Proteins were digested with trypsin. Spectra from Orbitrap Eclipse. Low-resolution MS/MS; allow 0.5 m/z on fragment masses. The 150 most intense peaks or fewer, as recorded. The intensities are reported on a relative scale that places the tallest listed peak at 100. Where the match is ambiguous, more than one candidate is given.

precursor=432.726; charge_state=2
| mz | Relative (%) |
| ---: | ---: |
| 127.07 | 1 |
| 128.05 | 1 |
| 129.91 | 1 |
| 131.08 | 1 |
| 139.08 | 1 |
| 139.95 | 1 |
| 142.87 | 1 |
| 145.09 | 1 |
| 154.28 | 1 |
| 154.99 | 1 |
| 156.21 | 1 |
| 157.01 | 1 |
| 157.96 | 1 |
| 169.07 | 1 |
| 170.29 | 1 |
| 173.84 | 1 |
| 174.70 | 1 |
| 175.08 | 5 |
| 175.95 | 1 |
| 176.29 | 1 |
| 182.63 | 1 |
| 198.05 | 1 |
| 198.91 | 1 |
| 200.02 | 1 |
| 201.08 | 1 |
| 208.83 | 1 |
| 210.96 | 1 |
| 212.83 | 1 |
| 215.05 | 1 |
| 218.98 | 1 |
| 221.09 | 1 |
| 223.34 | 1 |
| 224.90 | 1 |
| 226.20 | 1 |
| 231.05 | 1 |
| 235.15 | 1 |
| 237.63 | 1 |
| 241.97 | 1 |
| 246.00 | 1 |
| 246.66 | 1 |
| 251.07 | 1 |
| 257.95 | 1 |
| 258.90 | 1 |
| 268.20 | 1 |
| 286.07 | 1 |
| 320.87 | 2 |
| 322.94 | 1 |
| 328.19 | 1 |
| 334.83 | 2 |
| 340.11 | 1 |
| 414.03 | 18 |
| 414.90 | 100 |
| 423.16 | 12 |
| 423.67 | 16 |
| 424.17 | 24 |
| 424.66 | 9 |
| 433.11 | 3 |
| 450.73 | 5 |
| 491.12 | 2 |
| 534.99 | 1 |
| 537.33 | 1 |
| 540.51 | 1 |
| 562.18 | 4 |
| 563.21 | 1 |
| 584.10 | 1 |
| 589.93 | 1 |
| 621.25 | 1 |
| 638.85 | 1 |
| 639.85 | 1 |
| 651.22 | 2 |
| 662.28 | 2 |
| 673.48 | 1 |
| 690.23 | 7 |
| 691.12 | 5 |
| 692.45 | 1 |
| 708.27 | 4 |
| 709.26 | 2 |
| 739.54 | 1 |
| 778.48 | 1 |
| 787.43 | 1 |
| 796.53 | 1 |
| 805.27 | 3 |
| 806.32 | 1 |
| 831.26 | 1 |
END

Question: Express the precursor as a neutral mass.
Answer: Applying (m/z − 1.00728) × 2 yields 863.437 Da.

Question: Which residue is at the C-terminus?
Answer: R, arginine.

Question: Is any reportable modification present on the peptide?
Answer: The answer is no.

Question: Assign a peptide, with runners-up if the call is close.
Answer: {"RGNYAQR": 0.99}

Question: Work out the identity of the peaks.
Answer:
  175.08 y1
  423.67 precursor-H2O^2+
  562.18 b5
  563.21 b5 M+1
  690.23 b6
  708.27 y6
  709.26 y6 M+1

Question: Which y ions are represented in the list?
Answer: y1 and y6.

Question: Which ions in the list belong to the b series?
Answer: b5 and b6.

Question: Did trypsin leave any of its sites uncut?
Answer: Yes, 1: after R1.

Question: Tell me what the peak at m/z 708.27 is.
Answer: m/z 708.27 is labelled y6, which refers to the last 6 residues (GNYAQR), charge 1+.